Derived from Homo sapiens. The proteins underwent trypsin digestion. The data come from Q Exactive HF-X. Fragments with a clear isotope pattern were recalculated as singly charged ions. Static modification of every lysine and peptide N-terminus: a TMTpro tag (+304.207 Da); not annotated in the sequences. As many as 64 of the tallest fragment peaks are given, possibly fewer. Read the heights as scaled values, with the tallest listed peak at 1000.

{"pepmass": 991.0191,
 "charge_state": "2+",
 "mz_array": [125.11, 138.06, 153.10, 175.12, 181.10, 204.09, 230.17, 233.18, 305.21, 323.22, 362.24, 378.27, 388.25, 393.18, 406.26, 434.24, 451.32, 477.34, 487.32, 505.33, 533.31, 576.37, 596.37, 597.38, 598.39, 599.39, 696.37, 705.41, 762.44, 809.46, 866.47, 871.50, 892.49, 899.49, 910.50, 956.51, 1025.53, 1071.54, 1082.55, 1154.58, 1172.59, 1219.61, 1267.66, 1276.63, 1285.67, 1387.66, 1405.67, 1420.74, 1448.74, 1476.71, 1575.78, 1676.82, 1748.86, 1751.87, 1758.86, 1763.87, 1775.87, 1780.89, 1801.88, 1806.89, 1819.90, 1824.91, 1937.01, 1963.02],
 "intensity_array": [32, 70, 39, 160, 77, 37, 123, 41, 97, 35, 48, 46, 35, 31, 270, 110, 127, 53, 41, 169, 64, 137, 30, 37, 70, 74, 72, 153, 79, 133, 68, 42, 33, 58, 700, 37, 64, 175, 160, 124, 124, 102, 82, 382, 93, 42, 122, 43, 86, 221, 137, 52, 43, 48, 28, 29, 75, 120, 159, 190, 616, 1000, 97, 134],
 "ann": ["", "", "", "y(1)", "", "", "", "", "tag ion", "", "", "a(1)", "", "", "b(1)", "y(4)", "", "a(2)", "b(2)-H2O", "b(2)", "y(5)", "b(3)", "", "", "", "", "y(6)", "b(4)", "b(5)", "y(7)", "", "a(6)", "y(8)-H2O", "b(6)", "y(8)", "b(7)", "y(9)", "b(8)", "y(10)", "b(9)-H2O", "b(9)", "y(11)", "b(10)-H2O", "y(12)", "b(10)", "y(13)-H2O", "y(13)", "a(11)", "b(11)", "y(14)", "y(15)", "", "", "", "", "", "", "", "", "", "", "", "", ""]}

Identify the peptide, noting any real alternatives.
* TVAEGHGDTLYVGTTR: 99%

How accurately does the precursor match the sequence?
The computed m/z is 991.0191; the error is therefore 0.0 ppm.

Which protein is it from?
Echinoderm microtubule-associated protein-like 2 (EML2, O95834), residues 342 to 357.

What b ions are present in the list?
b1, b2, b3, b4, b5, b6, b7, b8, b9, b10 and b11.

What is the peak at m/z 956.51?
mz=956.51; ion=b(7); description=the first 7 residues (TVAEGHG), charge 1+